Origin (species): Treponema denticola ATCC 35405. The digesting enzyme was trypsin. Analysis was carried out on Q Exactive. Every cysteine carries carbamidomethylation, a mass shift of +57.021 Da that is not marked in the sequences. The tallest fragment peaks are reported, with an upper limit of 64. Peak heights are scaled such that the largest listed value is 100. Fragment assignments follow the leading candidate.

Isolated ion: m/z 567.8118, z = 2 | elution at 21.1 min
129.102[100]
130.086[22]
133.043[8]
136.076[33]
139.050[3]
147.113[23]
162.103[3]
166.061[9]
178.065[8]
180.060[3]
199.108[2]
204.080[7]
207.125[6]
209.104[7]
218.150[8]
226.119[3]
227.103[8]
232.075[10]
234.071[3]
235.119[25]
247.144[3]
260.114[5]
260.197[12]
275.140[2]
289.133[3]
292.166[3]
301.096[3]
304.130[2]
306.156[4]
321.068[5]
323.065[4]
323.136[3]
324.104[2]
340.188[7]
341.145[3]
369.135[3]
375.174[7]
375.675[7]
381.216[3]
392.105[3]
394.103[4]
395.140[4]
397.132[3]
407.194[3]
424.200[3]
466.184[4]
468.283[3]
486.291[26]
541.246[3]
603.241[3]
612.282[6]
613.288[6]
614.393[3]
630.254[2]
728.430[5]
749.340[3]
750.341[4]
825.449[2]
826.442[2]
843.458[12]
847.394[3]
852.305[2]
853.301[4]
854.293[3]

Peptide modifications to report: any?
The answer is no.

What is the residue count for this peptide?
9 amino acid residues.

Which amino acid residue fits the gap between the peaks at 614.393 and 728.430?
Peak-to-peak difference 114.037; matches asparagine (N), residue mass 114.043.

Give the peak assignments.
147.113 = y1, 260.197 = y2, 486.291 = y4, 614.393 = y5, 728.430 = y6, 843.458 = y7, 292.166 = b2, 407.194 = b3, 129.102 = y1-H2O, 130.086 = y1-NH3, 468.283 = y4-H2O, 825.449 = y7-H2O, 275.140 = b2-NH3, 340.188 = int(PEL), 136.076 = imm. Y

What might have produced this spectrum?
YKDNKPELK
Confidence: almost certain, 99%

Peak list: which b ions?
b2 and b3.

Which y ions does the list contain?
y1, y2, y4, y5, y6 and y7.

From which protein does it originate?
DNA topoisomerase 1 (topA, Q73NE5), residues 230 to 238.

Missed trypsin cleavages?
1, located after K2.